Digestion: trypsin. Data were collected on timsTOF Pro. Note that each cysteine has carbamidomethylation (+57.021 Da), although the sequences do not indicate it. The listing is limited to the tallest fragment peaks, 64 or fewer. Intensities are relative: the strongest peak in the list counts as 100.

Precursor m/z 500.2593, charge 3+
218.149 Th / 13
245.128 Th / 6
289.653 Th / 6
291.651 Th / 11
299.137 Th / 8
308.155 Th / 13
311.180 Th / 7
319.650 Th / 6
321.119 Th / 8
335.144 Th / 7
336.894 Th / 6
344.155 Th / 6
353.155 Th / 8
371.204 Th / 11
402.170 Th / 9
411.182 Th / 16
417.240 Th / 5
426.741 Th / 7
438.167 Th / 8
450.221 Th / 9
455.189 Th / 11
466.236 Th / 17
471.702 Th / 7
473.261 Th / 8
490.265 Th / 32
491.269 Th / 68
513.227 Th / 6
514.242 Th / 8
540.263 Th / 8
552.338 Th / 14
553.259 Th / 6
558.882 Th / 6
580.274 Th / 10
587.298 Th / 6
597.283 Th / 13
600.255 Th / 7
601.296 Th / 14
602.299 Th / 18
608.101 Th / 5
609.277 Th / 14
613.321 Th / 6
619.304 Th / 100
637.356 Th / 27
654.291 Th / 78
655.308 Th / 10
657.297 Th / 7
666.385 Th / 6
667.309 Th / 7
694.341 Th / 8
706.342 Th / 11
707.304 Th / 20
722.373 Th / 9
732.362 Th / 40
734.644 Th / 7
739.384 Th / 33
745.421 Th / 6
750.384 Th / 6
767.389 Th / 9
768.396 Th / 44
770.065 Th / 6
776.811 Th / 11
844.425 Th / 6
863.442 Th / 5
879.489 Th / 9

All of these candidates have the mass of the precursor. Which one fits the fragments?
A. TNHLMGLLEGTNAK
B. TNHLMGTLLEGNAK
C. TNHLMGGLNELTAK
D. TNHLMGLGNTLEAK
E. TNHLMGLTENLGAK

A, sequence TNHLMGLLEGTNAK. Looking at matched b and y ions, we get 8 for A, 6 for B, 5 for C, 6 for D and 6 for E.

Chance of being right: 99%
Fragment assignments: y2 at 218.149, b3-H2O at 335.144, int(GTNA) at 344.155, b3 at 353.155, b4 at 466.236, y5 at 490.265, b5 at 597.283, y6-H2O at 601.296, y6 at 619.304, b6 at 654.291, b7 at 767.389, b8-NH3 at 863.442